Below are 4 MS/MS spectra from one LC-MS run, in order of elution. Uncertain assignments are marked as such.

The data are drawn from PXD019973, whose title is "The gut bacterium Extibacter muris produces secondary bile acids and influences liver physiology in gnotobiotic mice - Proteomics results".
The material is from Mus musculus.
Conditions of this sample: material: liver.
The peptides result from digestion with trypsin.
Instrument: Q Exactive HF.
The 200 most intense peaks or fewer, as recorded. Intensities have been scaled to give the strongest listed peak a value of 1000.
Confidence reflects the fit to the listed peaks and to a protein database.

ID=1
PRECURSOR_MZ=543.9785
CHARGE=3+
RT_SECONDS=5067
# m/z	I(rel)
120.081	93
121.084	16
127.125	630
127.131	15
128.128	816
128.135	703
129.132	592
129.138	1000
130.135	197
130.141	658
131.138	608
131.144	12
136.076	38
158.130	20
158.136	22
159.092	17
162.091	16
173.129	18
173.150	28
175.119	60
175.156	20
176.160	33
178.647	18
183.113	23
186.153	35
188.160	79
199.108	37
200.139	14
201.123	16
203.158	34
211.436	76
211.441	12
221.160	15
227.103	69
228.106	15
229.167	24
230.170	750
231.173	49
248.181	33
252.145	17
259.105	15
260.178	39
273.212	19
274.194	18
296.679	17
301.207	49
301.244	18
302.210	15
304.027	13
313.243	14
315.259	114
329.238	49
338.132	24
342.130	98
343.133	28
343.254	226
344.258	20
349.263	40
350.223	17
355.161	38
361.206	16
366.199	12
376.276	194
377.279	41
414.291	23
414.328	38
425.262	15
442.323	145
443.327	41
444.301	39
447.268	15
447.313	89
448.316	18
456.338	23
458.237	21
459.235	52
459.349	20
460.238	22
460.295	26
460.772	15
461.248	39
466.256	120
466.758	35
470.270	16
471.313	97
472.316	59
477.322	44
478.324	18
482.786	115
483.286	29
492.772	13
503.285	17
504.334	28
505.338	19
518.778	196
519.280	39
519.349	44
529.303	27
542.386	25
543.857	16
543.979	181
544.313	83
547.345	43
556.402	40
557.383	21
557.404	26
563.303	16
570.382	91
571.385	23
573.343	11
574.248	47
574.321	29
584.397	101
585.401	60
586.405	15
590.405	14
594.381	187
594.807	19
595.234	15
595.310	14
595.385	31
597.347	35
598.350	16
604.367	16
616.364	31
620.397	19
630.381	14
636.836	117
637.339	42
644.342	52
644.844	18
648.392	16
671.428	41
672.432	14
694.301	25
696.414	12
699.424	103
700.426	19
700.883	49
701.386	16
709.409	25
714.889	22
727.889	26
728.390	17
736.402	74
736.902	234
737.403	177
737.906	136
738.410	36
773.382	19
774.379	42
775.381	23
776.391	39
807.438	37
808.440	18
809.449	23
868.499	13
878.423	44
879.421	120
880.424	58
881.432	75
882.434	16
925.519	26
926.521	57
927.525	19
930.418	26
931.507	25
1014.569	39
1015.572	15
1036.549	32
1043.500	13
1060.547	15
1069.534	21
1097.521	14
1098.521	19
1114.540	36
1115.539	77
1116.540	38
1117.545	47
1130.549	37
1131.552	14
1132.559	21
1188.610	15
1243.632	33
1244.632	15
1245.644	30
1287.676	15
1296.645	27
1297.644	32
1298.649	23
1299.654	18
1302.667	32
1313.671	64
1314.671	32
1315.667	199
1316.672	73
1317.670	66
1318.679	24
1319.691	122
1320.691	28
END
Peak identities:
mz,ion
376.276,y1
447.313,y2
594.381,y3
366.199,y4++
931.507,y6
466.256,y6++
1060.547,y7
1188.610,y8
594.807,y8++
1287.676,y9
644.342,y9++
343.254,b1
442.323,b2
570.382,b3
699.424,b4
1036.549,b7
315.259,a1
414.328,a2
671.428,a4
543.979,parent+++
338.132,internal VTD[+21.9819]
120.081,F immonium
230.170,tag ion
127.125,reporter ion
127.131,reporter ion
128.128,reporter ion
128.135,reporter ion
129.132,reporter ion
129.138,reporter ion
130.135,reporter ion
130.141,reporter ion
131.138,reporter ion
131.144,reporter ion
121.084,F immonium iso1
231.173,tag ion iso1
344.258,b1 iso1
377.279,y1 iso1
443.327,b2 iso1
448.316,y2 iso1
466.758,y6++ iso1
544.313,parent+++ iso1
571.385,b3 iso1
595.310,y8++ iso1
644.844,y9++ iso1
672.432,a4 iso1
700.426,b4 iso1
Top hit: [+229.1629]-LVQEVTDFAK[+229.1629] + a sodium ion in place of a proton (+21.982 Da) (site open), probability 90%
Protein match: Albumin (Alb, P07724)

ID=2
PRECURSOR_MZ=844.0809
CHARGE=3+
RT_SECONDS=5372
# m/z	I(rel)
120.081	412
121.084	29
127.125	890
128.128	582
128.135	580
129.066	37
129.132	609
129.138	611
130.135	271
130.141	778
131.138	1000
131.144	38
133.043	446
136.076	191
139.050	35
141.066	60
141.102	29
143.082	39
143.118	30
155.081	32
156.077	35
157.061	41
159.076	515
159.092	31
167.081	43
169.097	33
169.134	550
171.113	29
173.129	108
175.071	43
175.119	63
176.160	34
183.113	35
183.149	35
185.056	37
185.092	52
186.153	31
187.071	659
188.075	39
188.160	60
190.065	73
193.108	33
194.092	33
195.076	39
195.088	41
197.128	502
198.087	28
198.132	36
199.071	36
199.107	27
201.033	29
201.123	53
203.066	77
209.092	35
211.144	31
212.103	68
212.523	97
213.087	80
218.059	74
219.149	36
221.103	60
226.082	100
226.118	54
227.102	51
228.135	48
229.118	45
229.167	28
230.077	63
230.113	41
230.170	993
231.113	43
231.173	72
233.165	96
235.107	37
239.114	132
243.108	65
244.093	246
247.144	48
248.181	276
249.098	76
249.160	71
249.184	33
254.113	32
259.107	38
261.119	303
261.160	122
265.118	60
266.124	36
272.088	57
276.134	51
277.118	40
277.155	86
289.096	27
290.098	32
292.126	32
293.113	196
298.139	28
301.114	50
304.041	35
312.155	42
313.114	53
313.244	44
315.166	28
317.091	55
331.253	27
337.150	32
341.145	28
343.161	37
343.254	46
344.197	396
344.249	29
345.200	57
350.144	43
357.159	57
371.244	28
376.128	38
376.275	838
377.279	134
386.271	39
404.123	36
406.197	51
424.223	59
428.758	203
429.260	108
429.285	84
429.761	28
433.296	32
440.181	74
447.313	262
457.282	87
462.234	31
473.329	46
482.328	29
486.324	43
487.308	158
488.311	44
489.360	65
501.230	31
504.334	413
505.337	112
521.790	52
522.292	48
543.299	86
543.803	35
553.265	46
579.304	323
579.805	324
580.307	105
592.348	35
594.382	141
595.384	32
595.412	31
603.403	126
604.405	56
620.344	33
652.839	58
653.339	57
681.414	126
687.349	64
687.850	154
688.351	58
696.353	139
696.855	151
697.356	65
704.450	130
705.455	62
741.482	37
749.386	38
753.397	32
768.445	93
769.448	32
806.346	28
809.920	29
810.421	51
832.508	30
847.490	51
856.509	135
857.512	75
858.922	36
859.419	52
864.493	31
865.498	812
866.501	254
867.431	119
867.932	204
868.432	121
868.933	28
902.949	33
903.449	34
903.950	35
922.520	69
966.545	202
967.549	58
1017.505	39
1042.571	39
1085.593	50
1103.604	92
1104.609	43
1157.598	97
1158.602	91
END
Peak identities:
mz,ion
376.275,y1
447.313,y2
594.382,y3
681.414,y4
768.445,y5
865.498,y6
966.545,y7
1103.604,y8
187.071,b2
244.093,b3
404.123,b4
847.490,y6-H2O
1085.593,y8-H2O
543.299,y8-H2O++
226.082,b3-H2O
159.076,a2
376.128,a4
289.096,internal AGC[+57.0215]
344.197,internal PVF
357.159,internal C[+57.0215]PV
406.197,internal LYE
424.223,internal FLY
440.181,internal YEF
457.282,internal PVFL
553.265,internal FLYE
620.344,internal PVFLY
749.386,internal PVFLYE
120.081,F immonium
133.043,C(cam) immonium
136.076,Y immonium
230.170,tag ion
127.125,reporter ion
128.128,reporter ion
128.135,reporter ion
129.132,reporter ion
129.138,reporter ion
130.135,reporter ion
130.141,reporter ion
131.138,reporter ion
131.144,reporter ion
121.084,F immonium iso1
188.075,b2 iso1
231.173,tag ion iso1
345.200,internal PVF iso1
377.279,y1 iso1
543.803,y8-H2O++ iso1
595.384,y3 iso1
769.448,y5 iso1
866.501,y6 iso1
967.549,y7 iso1
1104.609,y8 iso1
Top hit: DAGC[+57.0215]PVFLYEFQHTPSSFAK[+229.1629], probability 99%
Modified residues: carbamidomethylation on C4 and a TMT 6/10/11-plex tag on K20

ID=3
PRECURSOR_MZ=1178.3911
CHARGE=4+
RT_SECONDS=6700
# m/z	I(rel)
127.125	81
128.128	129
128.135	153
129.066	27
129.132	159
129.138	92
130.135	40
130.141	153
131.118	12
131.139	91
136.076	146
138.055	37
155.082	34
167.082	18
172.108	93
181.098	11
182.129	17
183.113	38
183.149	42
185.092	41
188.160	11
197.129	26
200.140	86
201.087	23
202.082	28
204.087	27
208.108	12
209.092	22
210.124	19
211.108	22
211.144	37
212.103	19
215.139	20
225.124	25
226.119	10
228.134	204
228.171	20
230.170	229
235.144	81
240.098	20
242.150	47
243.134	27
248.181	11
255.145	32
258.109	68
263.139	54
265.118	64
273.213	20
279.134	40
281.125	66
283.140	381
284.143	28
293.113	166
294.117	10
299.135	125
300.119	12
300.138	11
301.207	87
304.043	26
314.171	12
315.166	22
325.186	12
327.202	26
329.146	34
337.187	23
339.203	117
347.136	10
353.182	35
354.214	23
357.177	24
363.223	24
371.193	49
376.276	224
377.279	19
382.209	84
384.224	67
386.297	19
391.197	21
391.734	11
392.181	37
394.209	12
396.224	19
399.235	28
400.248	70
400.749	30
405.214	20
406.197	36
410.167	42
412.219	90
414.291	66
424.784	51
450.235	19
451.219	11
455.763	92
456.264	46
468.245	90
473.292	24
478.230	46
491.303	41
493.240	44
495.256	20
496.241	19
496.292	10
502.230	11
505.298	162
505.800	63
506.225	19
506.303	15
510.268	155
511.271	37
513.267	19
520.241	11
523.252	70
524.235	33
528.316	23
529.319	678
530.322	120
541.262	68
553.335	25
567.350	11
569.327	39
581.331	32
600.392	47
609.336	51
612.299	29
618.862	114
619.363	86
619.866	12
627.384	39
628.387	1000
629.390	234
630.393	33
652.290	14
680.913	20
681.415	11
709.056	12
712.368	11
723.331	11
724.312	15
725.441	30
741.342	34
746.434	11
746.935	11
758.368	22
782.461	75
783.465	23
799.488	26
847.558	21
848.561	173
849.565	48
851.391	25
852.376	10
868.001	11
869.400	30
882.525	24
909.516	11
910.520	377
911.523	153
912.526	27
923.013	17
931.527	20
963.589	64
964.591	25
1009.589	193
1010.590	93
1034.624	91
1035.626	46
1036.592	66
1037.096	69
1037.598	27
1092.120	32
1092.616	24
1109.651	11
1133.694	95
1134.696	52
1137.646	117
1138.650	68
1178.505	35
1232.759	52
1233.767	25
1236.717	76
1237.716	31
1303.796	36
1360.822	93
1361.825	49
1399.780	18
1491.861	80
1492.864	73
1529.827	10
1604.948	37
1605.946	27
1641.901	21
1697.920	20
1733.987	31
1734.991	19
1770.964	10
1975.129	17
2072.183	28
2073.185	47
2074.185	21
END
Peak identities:
mz,ion
376.276,y1
491.303,y2
848.561,y3
424.784,y3++
963.589,y4
1034.624,y5
1133.694,y6
567.350,y6++
1232.759,y7
1303.796,y8
1360.822,y9
680.913,y9++
1491.861,y10
746.434,y10++
1604.948,y11
1733.987,y12
931.527,y13++
1975.129,y14
2072.183,y15
1036.592,y15++
301.207,b1
414.291,b2
529.319,b3
628.387,b4
725.441,b5
782.461,b6
910.520,b7
1009.589,b8
1137.646,b9
1236.717,b10
1399.780,b11
1641.901,b13
473.292,y2-H2O
923.013,y13-NH3++
1092.120,y16-NH3++
273.213,a1
386.297,a2
600.392,a4
882.525,a7
1109.651,a9
129.066,internal GA
155.082,internal PG
167.082,internal PS-H2O
183.149,internal PL-CO
185.092,internal PS
197.129,internal VP
200.140,internal QV-CO
201.087,internal EA
202.082,internal SN
211.144,internal PL
215.139,internal EL-CO
225.124,internal EL-H2O
226.119,internal QP
228.134,internal QV
235.144,internal VY-CO
240.098,internal EQ-H2O
242.150,internal LQ
243.134,internal EL
258.109,internal EQ
263.139,internal VY
265.118,internal YE-CO
281.125,internal PSN-H2O
283.140,internal PGQ
293.113,internal YE
299.135,internal PSN
314.171,internal LEA
315.166,internal SNL
327.202,internal VQV
329.146,internal AEQ
339.203,internal LQP
353.182,internal ELQ-H2O
357.177,internal NLE
371.193,internal ELQ
382.209,internal VPGQ
391.197,internal QVY
392.181,internal VYE
406.197,internal YEL
412.219,internal PSNL
468.245,internal ELQP
502.230,internal QEIM
510.268,internal PGQVQ
520.241,internal QVYE
541.262,internal PSNLE
581.331,internal PLQEI
609.336,internal PGQVQV
612.299,internal PSNLEA
712.368,internal PLQEIM
136.076,Y immonium
230.170,tag ion
127.125,reporter ion
128.128,reporter ion
128.135,reporter ion
129.132,reporter ion
129.138,reporter ion
130.135,reporter ion
130.141,reporter ion
131.139,reporter ion
284.143,internal PGQ iso1
294.117,internal YE iso1
300.138,internal PSN iso1
377.279,y1 iso1
511.271,internal PGQVQ iso1
530.322,b3 iso1
629.390,b4 iso1
630.393,b4 iso2
681.415,y9++ iso1
746.935,y10++ iso1
783.465,b6 iso1
849.565,y3 iso1
911.523,b7 iso1
912.526,b7 iso2
964.591,y4 iso1
1010.590,b8 iso1
1035.626,y5 iso1
1037.096,y15++ iso1
1037.598,y15++ iso2
1092.616,y16-NH3++ iso1
1134.696,y6 iso1
1138.650,b9 iso1
1233.767,y7 iso1
1237.716,b10 iso1
1361.825,y9 iso1
1492.864,y10 iso1
1605.946,y11 iso1
1734.991,y12 iso1
2073.185,y15 iso1
2074.185,y15 iso2
Top hit: [+229.1629]-AIDVPGQVQVYELQPSNLEAEQPLQEIMGAVVADK[+229.1629]DK[+229.1629] as its M+1 isotope, probability 95%
Modified residues: a TMT 6/10/11-plex tag on the N-terminus, a TMT 6/10/11-plex tag on K35 and a TMT 6/10/11-plex tag on K37; Protein match: BAG family molecular chaperone regulator 3 (Bag3, Q9JLV1)

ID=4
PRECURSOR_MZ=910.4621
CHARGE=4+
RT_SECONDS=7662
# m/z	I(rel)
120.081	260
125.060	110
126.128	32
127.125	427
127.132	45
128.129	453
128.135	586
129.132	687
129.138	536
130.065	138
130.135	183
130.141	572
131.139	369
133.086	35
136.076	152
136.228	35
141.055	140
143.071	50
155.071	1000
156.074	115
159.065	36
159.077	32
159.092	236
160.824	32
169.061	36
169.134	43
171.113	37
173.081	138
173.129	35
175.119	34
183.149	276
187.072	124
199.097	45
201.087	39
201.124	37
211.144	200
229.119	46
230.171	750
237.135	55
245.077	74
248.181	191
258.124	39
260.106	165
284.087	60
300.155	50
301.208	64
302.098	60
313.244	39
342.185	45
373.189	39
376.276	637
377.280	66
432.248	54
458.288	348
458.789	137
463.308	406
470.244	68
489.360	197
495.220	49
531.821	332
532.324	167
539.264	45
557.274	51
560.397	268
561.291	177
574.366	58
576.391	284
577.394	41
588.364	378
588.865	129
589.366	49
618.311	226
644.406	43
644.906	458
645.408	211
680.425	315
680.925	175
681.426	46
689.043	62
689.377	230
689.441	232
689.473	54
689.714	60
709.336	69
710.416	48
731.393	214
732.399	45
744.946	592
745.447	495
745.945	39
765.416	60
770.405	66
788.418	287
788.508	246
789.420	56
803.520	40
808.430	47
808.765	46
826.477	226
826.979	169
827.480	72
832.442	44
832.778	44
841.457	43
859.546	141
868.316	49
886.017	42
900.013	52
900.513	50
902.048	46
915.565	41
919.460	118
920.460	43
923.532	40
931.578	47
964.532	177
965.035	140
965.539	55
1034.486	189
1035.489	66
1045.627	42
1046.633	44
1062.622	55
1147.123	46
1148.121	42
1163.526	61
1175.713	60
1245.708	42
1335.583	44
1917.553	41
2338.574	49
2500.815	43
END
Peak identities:
mz,ion
376.276,y1
463.308,y2
576.391,y3
689.473,y4
803.520,y5
931.578,y6
1062.622,y7
1175.713,y8
923.532,y14++
301.208,b1
432.248,b2
561.291,b3
618.311,b4
731.393,b5
788.418,b6
919.460,b7
1034.486,b8
1163.526,b9
1335.583,b11
1245.708,y9-NH3
770.405,b6-H2O
284.087,internal DEG-H2O
300.155,internal EGL
302.098,internal DEG
342.185,internal PIM
373.189,internal IMQ
230.171,tag ion
126.128,reporter ion
127.125,reporter ion
127.132,reporter ion
128.129,reporter ion
128.135,reporter ion
129.132,reporter ion
129.138,reporter ion
130.135,reporter ion
130.141,reporter ion
131.139,reporter ion
377.280,y1 iso1
577.394,y3 iso1
732.399,b5 iso1
789.420,b6 iso1
920.460,b7 iso1
1035.489,b8 iso1
Top hit: [+229.1629]-AMEGLGMDEGDGEASILPIMQ[+0.9840]SIMQNLLSK[+229.1629] as its M+1 isotope, probability 65%; or [+229.1629]-AMEGLGMDEGDGEASILPIMQSIMQNLLSK[+229.1629] as its M+2 isotope, probability 25%
Protein match: Peroxisomal biogenesis factor 19 (Pex19, Q8VCI5)